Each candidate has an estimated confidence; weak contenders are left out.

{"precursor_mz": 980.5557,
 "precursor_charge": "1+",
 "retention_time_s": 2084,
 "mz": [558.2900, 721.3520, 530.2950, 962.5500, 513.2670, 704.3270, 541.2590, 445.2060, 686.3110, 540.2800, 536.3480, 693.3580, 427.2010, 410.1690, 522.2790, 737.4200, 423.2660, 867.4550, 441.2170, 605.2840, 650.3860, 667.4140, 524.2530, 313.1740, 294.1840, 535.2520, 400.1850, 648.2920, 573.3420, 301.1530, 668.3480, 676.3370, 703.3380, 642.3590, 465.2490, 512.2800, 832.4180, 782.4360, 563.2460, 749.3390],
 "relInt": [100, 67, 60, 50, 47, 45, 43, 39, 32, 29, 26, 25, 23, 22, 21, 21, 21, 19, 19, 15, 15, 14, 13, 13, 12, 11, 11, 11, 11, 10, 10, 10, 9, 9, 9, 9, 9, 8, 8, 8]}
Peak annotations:
423.2660 y3 +YKL
536.3480 y4 +I
650.3860 y5 +N
737.4200 y6 +S
445.2060 b5
558.2900 b6 +I
721.3520 b7 +Y
427.2010 b5-H2O
540.2800 b6-H2O
541.2590 b6-NH3
703.3380 b7-H2O
704.3270 b7-NH3
832.4180 b8-NH3
530.2950 a6
693.3580 a7
301.1530 internal VSN
Best match: GSVSNIYKL
Match probability: 99%
Monoisotopic mass: 979.5338 Da; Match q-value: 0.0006; Source protein: Cytoplasmic FMR1-interacting protein 1 (CYFIP1, Q7L576); Taxon: Homo sapiens; Neutral mass: 979.548 Da; Stretches of unproven order: G1-V3, K8-L9

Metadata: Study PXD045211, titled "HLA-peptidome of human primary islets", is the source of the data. Source organism: Homo sapiens. Conditions of this sample: material: pancreatic islets; clinical group: non-diabetic donor; treatment: none (untreated); extract: HLA class I-bound peptides (W6/32 immunoprecipitation). Enzyme field: none; sample not digested. Mass spectrometer: timsTOF SCP.